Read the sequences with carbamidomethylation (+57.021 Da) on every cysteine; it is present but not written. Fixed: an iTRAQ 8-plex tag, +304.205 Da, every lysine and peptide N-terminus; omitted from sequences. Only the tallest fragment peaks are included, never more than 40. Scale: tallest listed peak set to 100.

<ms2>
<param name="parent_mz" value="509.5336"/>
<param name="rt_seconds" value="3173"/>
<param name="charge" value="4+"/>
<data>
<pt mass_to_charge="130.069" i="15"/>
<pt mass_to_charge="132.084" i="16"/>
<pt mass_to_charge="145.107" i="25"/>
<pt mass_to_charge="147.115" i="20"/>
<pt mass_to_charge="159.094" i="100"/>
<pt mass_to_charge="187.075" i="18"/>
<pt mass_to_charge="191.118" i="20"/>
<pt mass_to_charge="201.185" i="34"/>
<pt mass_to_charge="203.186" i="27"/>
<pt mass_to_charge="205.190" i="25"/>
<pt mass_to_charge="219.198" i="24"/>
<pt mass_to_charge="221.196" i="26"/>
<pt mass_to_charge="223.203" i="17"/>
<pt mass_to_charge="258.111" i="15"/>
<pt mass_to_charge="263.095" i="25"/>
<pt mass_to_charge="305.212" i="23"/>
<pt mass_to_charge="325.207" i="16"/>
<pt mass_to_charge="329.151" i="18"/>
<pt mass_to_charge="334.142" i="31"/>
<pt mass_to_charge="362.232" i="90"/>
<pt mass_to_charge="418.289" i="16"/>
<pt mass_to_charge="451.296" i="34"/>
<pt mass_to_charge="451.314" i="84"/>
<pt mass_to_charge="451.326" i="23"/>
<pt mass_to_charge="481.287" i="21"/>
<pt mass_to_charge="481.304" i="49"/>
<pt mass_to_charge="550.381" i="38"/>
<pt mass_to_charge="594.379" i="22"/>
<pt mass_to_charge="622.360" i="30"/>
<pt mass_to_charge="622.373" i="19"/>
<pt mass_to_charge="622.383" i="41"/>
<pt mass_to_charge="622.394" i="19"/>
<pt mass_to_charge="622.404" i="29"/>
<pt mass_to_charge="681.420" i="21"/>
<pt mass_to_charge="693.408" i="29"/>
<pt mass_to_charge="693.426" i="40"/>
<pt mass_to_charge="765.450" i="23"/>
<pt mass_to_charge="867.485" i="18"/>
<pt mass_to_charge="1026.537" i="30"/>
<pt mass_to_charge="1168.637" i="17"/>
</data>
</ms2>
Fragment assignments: {"451.314": "y1", "550.381": "y2", "681.420": "y3", "362.232": "b1", "622.383": "b3", "693.426": "b4", "1026.537": "b7", "1168.637": "b9", "481.304": "a2", "594.379": "a3", "159.094": "imm(W)", "305.212": "whole tag"}
Proposed peptide: GFLAAFDAAWMVK (99%)
Monoisotopic mass: 2034.1222 Da | Matched intensity: 47% | Backbone bonds with an ion: 8 of 12 | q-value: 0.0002 | Order not shown by the fragments: F2-L3, A5-D7

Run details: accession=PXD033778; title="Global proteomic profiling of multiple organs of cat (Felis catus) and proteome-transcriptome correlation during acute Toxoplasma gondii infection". Source organism: Felis catus. Recorded for this sample: time: 7 days post-infection. Cleaved with trypsin. Note that the instrument was TripleTOF 5600.